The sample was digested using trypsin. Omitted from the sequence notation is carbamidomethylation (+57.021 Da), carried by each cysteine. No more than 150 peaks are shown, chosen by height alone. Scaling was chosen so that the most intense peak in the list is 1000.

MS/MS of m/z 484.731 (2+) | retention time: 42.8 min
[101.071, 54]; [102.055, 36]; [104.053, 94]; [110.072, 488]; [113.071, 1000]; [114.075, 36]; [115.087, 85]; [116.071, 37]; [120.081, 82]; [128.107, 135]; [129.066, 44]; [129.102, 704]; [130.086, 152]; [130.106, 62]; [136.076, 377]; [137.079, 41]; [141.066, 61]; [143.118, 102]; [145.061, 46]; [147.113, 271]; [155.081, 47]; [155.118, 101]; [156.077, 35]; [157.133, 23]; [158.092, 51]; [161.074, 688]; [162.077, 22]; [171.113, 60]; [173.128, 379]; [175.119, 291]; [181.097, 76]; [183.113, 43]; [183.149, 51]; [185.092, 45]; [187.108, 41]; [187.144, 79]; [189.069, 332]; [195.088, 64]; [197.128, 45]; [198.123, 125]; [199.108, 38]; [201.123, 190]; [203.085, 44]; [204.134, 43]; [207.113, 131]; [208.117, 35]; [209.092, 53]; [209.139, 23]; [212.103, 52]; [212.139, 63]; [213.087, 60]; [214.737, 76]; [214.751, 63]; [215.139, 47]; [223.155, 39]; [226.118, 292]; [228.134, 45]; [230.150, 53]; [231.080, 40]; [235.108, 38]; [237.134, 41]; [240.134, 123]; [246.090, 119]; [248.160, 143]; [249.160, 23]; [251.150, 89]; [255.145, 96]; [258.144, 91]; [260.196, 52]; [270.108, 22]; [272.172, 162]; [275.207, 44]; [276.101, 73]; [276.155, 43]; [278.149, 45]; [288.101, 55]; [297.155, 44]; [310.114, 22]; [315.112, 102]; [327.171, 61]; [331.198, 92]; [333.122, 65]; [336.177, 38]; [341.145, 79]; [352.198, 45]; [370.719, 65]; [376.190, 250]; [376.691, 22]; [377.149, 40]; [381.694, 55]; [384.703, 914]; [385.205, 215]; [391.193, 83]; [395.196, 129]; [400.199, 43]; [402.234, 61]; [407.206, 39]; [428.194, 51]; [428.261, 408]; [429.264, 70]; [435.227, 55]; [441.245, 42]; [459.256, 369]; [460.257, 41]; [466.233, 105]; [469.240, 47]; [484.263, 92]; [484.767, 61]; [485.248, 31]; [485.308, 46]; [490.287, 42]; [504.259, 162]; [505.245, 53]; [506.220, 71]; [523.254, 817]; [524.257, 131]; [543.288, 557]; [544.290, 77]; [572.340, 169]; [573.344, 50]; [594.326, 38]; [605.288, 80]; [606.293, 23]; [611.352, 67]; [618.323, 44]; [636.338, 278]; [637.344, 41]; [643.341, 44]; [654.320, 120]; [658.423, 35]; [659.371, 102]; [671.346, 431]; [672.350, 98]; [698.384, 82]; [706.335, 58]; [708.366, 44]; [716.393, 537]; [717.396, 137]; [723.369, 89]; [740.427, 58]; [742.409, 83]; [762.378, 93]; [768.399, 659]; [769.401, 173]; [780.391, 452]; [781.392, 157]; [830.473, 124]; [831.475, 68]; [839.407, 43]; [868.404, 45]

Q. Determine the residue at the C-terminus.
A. Lysine (K)

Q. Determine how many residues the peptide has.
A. Number of residues: 10.

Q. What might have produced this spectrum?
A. GMGSIGAM(ox)TK
Match confidence: 99%

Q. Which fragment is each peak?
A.
147.113,y1
248.160,y2
395.196,y3
466.233,y4
523.254,y5
636.338,y6
723.369,y7
780.391,y8
189.069,b2
246.090,b3
333.122,b4
129.102,y1-18
130.086,y1-17
230.150,y2-18
331.198,y3-64
402.234,y4-64
459.256,y5-64
505.245,y5-18
572.340,y6-64
618.323,y6-18
659.371,y7-64
716.393,y8-64
762.378,y8-18
381.694,y8-18^2
315.112,b4-18
428.194,b5-18
161.074,a2
240.134,int(GSI-18)
258.144,int(GSI)
276.101,int(MGS)
377.149,int(GAM(ox)T)
104.053,M immonium
130.106,y1-18 13C
162.077,a2 13C
460.257,y5-64 13C
524.257,y5 13C
573.344,y6-64 13C
637.344,y6 13C
717.396,y8-64 13C
781.392,y8 13C